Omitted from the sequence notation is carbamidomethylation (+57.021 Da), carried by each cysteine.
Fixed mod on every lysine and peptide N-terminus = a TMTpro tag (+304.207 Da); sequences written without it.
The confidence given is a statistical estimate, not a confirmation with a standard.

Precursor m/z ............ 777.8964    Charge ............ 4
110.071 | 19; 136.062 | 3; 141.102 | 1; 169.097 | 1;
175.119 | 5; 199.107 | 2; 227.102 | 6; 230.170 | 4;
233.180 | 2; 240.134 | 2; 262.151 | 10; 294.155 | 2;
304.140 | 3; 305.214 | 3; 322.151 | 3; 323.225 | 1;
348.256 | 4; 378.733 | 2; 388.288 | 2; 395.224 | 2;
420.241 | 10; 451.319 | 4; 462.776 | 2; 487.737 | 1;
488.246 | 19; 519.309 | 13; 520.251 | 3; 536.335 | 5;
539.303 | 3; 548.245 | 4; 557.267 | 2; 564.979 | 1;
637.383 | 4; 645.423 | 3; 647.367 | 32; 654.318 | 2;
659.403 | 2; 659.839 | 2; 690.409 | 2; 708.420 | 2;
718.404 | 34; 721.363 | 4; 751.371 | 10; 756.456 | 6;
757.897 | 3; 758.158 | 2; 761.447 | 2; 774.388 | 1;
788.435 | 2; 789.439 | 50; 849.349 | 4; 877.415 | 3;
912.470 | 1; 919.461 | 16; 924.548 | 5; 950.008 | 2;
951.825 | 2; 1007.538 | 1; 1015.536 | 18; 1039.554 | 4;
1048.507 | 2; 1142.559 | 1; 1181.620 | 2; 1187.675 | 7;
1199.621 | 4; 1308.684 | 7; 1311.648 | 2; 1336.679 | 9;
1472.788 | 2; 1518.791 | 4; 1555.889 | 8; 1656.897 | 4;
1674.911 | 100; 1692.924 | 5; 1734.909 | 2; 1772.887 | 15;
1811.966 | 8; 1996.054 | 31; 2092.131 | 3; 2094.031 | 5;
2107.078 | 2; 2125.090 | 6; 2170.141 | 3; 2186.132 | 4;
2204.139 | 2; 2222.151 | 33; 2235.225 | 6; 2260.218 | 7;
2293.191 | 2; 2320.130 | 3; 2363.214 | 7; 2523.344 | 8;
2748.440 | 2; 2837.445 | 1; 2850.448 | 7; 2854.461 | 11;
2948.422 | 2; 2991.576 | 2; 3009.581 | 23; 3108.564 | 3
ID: DVQAAPEPSHPPKEPAPPS[Phospho]PESR
Estimated confidence: high
Close rivals: -
Modified residues: phosphorylation on S19 | Theoretical neutral mass: 3107.5574 Da | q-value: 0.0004 | Source protein: Acyl-CoA-binding domain-containing protein 4 (Acbd4, Q6DGF9) | Order not fixed by the main ion series: P6-E7, P8-S9, P11-E14, P15-A16, P17-S19, P20-E21
Peak labels: Imm-H at 110.071 | AP-28 internal at 141.102 | AP internal at 169.097 | y1 at 175.119 | PE-28 internal at 199.107 | PE internal at 227.102 | AAP internal at 240.134 | y2 at 262.151 | PSH-18 internal at 304.140 | whole tag at 305.214 | PSH internal at 322.151 | b1 at 420.241 | y4 at 488.246 | b2 at 519.309 | PEPSH internal at 548.245 | y5-98 at 557.267 | b3 at 647.367 | y6-98 at 654.318 | PKE internal at 659.403 | b10-18^2 at 659.839 | a4 at 690.409 | b4 at 718.404 | y7-98 at 751.371 | PPKE internal at 756.456 | a5 at 761.447 | b5 at 789.439 | y7 at 849.349 | y9-98 at 919.461 | PPKEPA internal at 924.548 | y15-98^2 at 950.008 | b7 at 1015.536 | y10-98 at 1048.507 | b9-18 at 1181.620 | b9 at 1199.621 | a10 at 1308.684 | b10 at 1336.679 | y13-98 at 1674.911 | y13 at 1772.887 | y14-98 at 1811.966 | y16-98 at 1996.054 | b14 at 2092.131 | y16 at 2094.031 | y17-98 at 2125.090 | y18-98 at 2222.151 | b16 at 2260.218 | y19-98 at 2293.191 | y18 at 2320.130 | b19-98 at 2523.344 | precursor at 3108.564

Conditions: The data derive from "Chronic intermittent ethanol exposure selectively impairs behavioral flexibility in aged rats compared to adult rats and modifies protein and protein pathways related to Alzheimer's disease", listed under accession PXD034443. The specimen is from Rattus norvegicus. Proteolysis was carried out with trypsin. MS instrument: Q Exactive HF.